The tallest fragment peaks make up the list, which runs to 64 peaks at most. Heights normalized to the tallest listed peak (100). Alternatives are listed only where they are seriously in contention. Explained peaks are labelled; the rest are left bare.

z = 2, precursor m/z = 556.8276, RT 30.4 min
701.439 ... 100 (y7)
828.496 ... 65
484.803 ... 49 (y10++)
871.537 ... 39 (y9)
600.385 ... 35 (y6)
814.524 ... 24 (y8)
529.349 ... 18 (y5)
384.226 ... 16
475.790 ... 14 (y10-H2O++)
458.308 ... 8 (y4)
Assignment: SGPGLTAAVIAR - 99%
PTMs: none
Share of listed intensity explained: 78%
Cleavages seen: 7 of 11
Observed mass: 1111.641 Da

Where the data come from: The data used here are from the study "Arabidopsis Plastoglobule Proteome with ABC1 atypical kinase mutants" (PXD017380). Organism: Arabidopsis thaliana. Experimental condition: strain: Col-0; time: 2.5 weeks growth; medium: soil, 16 hour photoperiod. The proteins underwent trypsin digestion. The data come from Q Exactive.